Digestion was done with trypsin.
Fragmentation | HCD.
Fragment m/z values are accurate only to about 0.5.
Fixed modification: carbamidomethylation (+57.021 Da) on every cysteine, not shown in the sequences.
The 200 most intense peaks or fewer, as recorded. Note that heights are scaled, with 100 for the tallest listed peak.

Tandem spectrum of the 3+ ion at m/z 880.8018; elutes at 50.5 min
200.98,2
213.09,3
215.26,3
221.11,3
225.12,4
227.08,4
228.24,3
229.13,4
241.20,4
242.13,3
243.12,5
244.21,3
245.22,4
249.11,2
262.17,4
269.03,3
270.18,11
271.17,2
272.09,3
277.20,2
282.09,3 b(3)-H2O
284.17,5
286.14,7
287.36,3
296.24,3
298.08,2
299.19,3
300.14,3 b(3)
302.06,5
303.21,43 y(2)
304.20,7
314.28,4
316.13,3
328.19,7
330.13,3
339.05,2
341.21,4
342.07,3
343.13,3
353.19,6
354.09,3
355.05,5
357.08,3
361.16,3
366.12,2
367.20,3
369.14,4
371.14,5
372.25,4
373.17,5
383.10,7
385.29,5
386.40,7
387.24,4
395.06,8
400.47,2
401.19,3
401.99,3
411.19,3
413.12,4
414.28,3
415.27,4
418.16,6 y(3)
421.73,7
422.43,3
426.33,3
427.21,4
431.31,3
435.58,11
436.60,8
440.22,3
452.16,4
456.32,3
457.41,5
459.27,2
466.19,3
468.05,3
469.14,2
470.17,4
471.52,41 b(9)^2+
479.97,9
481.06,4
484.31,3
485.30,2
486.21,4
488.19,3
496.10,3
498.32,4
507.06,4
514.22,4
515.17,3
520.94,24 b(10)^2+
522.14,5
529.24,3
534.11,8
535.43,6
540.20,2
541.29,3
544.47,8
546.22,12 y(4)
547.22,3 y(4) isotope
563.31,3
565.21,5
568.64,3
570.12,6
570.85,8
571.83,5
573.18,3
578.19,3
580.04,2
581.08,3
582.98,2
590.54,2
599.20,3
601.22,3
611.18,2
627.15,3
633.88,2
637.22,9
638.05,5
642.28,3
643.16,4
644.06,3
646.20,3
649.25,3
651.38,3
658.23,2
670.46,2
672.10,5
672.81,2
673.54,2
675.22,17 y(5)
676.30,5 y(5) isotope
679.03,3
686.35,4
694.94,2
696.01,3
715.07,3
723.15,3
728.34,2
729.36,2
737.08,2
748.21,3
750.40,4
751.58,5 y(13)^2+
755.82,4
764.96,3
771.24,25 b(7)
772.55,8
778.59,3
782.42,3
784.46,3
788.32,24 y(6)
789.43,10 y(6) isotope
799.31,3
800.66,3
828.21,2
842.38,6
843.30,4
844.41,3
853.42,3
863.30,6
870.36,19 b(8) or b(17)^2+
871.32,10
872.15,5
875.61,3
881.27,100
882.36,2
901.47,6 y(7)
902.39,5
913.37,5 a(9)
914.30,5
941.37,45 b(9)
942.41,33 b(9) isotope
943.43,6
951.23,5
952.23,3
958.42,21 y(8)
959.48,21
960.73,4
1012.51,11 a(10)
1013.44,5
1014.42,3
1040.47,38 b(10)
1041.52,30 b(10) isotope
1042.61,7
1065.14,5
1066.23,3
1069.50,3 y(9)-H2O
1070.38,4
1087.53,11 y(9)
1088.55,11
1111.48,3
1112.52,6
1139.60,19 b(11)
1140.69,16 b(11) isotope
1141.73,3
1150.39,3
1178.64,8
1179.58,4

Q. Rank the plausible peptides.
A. AIDRSEVVAVVLDGEEGIIEQDKR
Chance of being right: 0.99
Not ruled out: n/a

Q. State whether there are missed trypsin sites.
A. missed=2; after R4 and K23.

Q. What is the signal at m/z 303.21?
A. The signal at m/z 303.21 corresponds to y(2), namely the last 2 residues (KR), charge 1+.

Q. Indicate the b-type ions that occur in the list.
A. b3, b7, b9, b10 and b11.